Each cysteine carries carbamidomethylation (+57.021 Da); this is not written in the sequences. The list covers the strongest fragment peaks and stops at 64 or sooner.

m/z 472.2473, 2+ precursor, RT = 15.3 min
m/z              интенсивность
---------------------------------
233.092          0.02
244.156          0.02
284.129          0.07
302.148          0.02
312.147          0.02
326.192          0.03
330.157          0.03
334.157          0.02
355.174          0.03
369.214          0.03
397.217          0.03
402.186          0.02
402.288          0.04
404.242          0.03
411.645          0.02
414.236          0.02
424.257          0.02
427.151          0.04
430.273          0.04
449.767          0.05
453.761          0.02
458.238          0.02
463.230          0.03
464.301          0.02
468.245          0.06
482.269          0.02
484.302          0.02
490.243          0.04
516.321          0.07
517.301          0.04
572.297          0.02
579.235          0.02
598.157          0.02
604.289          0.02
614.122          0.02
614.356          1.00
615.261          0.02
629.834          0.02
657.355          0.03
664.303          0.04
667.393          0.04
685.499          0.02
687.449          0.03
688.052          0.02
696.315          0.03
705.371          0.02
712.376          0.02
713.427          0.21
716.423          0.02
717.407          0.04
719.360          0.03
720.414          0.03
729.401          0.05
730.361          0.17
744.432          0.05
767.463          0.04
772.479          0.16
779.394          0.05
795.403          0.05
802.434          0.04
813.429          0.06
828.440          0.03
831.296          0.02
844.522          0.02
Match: DDVPDAIAK
Confidence in the match: 0.70
Next best: none close
Neutral mass: 942.480 Da
Matched peaks: 463.230: precursor-18^2 | 468.245: int. PDAIA | 517.301: y5 | 614.356: y6 | 713.427: y7 | 828.440: y8

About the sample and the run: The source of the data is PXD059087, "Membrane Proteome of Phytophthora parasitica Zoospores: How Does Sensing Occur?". Biological source: Phytophthora nicotianae. Peptides were generated by digestion with trypsin. MS/MS acquired on timsTOF Pro.